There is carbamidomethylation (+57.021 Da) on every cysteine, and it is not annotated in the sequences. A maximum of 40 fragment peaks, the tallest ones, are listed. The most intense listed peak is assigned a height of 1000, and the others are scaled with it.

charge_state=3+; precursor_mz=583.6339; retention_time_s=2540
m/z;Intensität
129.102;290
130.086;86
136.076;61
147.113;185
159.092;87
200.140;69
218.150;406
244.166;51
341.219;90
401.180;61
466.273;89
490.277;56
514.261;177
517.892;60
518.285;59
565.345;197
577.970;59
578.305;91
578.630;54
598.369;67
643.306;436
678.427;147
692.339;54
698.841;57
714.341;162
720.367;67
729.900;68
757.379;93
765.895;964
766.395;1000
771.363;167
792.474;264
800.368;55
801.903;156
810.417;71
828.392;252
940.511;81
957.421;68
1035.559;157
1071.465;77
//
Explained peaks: 129.10 [y1-H2O]; 130.09 [y1-NH3]; 136.08 [imm Y]; 147.11 [y1]; 401.18 [b3]; 466.27 [y3]; 514.26 [b4]; 518.29 [y9++]; 565.35 [y4]; 577.97 [precursor-NH3+++]; 578.31 [precursor-NH3+++ iso1]; 643.31 [b5]; 678.43 [y5]; 714.34 [b6]; 720.37 [b13++]; 771.36 [b7]; 792.47 [y6]; 801.90 [b14++]; 828.39 [b8]; 957.42 [b9]; 1035.56 [y9]; 1071.47 [b10]
Assignment: REDLEAGGENLVRYK [99%]
PTMs: none
Chemical formula: C74H121N23O26
Theoretical neutral mass: 1747.8853 Da
Bonds covered: 12 of 14
Organism: Homo sapiens
Neutral mass: 1747.880 Da
Order taken from the database: R1-D3

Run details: The sample was sourced from Homo sapiens. Recorded for this sample: strain: U2OS; extract: His10-SUMO-2 conjugate purification (denaturing). Digestion was done with trypsin. Frag. method: HCD.